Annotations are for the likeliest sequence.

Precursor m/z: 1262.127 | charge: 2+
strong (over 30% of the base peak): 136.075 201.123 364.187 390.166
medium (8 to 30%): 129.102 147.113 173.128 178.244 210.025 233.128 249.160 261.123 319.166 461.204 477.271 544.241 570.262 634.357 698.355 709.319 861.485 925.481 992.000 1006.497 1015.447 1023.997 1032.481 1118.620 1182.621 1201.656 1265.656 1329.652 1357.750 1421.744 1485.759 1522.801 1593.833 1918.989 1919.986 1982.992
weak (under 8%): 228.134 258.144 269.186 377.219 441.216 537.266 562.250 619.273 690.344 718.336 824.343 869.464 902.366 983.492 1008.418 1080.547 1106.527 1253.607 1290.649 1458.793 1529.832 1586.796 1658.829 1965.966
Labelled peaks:
147.113: y1 +K
441.216: y3 +M[Oxidation]F
570.262: y4 +E
698.355: y5 +K
925.481: y8 +GGI
1182.621: y11 +GSI
1329.652: y12 +M[Oxidation]
1586.796: y15 +TGV
1023.997: y19²⁺
1080.547: y20²⁺ +L
201.123: b2 +TV
364.187: b3 +Y
477.271: b4 +L
129.102: y1-H2O
377.219: y3-CH4SO
634.357: y5-CH4SO
861.485: y8-CH4SO
1118.620: y11-CH4SO
1265.656: y12-CH4SO
1421.744: y14-CH4SO
1522.801: y15-CH4SO
1593.833: y16-CH4SO
1982.992: y19-CH4SO
992.000: y19-CH4SO²⁺
1106.527: b21-H2O²⁺
173.128: a2
1253.607: parent-NH3²⁺
228.134: IGG internal
233.128: PY-CO internal
258.144: KE internal
261.123: PY internal
390.166: PYE internal
461.204: PYEA internal
562.250: PYEAT internal
619.273: PYEATG internal
136.075: immonium Y
Best hit: TVYLPYEATGVM[Oxidation]GSIGGIKEM[Oxidation]FK
Probability: 99%
Elemental formula: C114H179N25O35S2
Explained intensity: 74%
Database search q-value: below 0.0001
Observed mass: 2522.239 Da
Order not shown by the fragments: T1-V2, P5-A8, T9-V11, G13-I15, G16-I18, M21-F22

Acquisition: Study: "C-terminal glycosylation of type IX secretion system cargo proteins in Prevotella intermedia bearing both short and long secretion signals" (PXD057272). The biological material was derived from Prevotella intermedia ATCC 25611 = DSM 20706. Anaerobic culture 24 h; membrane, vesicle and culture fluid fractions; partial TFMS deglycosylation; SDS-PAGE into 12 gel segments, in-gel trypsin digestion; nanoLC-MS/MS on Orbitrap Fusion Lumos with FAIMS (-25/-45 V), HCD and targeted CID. The sample: strain: ATCC 25611; medium: brain-heart infusion and tryptic soy broth with hemin, vitamin K and cysteine; time: 24 h growth. The protease used was trypsin. Instrument used: Orbitrap Fusion Lumos.